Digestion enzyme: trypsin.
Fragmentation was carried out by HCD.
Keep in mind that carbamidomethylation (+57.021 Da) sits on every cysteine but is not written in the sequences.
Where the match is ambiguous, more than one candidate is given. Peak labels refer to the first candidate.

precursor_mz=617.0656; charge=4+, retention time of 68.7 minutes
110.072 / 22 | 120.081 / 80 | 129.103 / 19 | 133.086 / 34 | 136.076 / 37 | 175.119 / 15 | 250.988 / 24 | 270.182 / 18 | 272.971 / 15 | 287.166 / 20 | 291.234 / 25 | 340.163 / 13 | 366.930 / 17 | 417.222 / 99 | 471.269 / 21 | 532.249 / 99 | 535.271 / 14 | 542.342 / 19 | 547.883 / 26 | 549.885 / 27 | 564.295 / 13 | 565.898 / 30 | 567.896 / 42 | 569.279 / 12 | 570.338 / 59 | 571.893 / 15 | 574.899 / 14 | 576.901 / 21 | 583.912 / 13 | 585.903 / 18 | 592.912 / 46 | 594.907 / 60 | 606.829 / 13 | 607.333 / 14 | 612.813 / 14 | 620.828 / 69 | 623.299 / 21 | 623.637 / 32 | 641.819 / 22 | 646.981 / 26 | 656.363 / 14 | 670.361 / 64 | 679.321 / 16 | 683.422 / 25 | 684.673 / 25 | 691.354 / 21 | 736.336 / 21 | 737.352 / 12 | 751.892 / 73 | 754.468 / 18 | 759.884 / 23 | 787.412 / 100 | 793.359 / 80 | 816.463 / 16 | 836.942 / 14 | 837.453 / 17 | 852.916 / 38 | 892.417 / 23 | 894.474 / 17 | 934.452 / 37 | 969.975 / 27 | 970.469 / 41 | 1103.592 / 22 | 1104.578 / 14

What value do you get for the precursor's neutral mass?
With 1.00728 as the proton mass, (m/z − 1.00728) × 4 = 2464.233 Da.

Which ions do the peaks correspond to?
y1 = 175.119, y4 = 417.222, y5 = 532.249, y6 = 679.321, y6^2 = 340.163, y7 = 736.336, y8 = 793.359, y20^3 = 684.673, b5 = 471.269, b6 = 570.338, b7 = 683.422, b11 = 1103.592, b12^2 = 620.828, b13^2 = 670.361, b14^2 = 751.892, b15^2 = 787.412, b16^2 = 836.942, y14-H2O^2 = 737.352, a6 = 542.342, prec-NH3^4 = 612.813, internal-IGV = 270.182, immonium H = 110.072, immonium F = 120.081, immonium Y = 136.076

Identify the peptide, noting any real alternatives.
RSGIGVIAYGEHVYAVGGFDGANR
Estimated probability: 99%
Other contenders: none

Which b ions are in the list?
b5, b6, b7, b11, b12, b13, b14, b15 and b16.